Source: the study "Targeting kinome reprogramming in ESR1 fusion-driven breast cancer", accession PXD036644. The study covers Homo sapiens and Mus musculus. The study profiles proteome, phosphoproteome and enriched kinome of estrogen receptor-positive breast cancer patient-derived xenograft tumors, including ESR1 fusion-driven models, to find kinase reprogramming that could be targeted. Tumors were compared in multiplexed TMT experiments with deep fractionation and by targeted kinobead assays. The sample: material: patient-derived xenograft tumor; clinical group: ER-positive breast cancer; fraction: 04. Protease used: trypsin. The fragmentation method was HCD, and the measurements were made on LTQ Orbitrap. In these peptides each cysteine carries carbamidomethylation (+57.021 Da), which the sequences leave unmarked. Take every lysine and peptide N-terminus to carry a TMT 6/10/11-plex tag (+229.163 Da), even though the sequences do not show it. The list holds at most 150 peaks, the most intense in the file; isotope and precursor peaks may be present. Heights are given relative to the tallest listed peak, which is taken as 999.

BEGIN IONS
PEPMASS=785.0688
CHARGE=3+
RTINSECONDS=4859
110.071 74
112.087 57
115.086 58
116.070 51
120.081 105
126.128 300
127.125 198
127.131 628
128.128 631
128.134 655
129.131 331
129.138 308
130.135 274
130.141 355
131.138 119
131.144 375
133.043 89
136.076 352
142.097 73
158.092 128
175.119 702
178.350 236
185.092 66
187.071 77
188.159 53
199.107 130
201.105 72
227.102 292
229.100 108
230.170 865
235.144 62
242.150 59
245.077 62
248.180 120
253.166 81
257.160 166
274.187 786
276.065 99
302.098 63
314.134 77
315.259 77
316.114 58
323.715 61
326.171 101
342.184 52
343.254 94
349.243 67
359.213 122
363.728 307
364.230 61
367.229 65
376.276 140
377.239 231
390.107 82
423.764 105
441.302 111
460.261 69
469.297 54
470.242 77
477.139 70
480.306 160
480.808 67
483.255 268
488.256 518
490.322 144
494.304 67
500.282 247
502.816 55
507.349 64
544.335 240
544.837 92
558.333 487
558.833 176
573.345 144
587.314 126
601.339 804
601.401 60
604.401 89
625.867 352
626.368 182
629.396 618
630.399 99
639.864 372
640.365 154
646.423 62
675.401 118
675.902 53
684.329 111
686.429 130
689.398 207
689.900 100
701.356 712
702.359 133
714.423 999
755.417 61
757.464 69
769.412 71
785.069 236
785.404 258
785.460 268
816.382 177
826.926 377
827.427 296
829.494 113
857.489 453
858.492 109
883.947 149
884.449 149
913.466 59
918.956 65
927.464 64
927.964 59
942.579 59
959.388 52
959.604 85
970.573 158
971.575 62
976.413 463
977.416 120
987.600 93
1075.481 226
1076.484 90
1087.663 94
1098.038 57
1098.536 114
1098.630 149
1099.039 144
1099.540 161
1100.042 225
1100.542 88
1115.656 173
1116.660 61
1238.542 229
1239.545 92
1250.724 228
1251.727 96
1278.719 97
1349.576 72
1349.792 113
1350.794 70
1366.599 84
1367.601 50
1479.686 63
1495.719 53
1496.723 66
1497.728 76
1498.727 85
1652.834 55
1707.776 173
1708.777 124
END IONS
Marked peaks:
immonium R-NH3: 112.09
immonium F: 120.08
reporter ion: 126.13
reporter ion: 127.13
reporter ion: 127.13
reporter ion: 128.13
reporter ion: 128.13
reporter ion: 129.13
reporter ion: 129.14
reporter ion: 130.14
reporter ion: 130.14
reporter ion: 131.14
reporter ion: 131.14
immonium C(cam): 133.04
immonium Y: 136.08
y1-NH3+: 158.09
y1+: 175.12
int SP: 185.09
int PE-CO: 199.11
int PM-CO: 201.11
int PE: 227.10
int PM: 229.10
whole tag: 230.17
int LQ: 242.15
y2-NH3+: 257.16
y2+: 274.19
int CD: 276.07
int SPE: 314.13
b3++: 323.72
int PEV: 326.17
int PML: 342.18
a1+: 349.24
b4-NH3++: 363.73
b4-NH3++ 13C: 364.23
b1+: 377.24
int CDN: 390.11
int PMLQ: 470.24
int CDNS: 477.14
y4-NH3+: 483.26
b2+: 490.32
b6++: 494.30
y4+: 500.28
b7++: 558.33
b7++ 13C: 558.83
y5+: 587.31
b3-NH3+: 629.40
b3-NH3+ 13C: 630.40
b8++: 639.86
b8++ 13C: 640.37
b3+: 646.42
y6-NH3+: 684.33
b9++: 689.40
b9++ 13C: 689.90
y6+: 701.36
y6+ 13C: 702.36
b10++: 769.41
p+++: 785.07
p+++ 13C: 785.40
y7+: 816.38
b11++: 826.93
b11++ 13C: 827.43
b5-NH3+: 857.49
b5-NH3+ 13C: 858.49
b12++: 883.95
b12++ 13C: 884.45
b13-NH3++: 918.96
b13++: 927.46
b13++ 13C: 927.96
y8-NH3+: 959.39
a6+: 959.60
b6-NH3+: 970.57
b6-NH3+ 13C: 971.58
y8+: 976.41
y8+ 13C: 977.42
b6+: 987.60
y9+: 1075.48
y9+ 13C: 1076.48
a7+: 1087.66
b7-NH3+: 1098.63
b7+: 1115.66
b7+ 13C: 1116.66
y10+: 1238.54
y10+ 13C: 1239.55
a8+: 1250.72
a8+ 13C: 1251.73
b8+: 1278.72
y11-NH3+: 1349.58
y11+: 1366.60
y11+ 13C: 1367.60
y12+: 1479.69
b11+: 1652.83
y14+: 1707.78
y14+ 13C: 1708.78
Peptide call: FLRPMLQYVCDNSPEVR [secure, 99%]
PTMs: only the fixed ones
Elemental formula: C101[13C]4H166N27[15N]O29S2
Mass error: -3.2 ppm
Explained intensity: 71%
Protein match: Importin-5 (IPO5, O00410)
Location: 906-922
Protein's organism: Homo sapiens
Observed mass: 2352.185 Da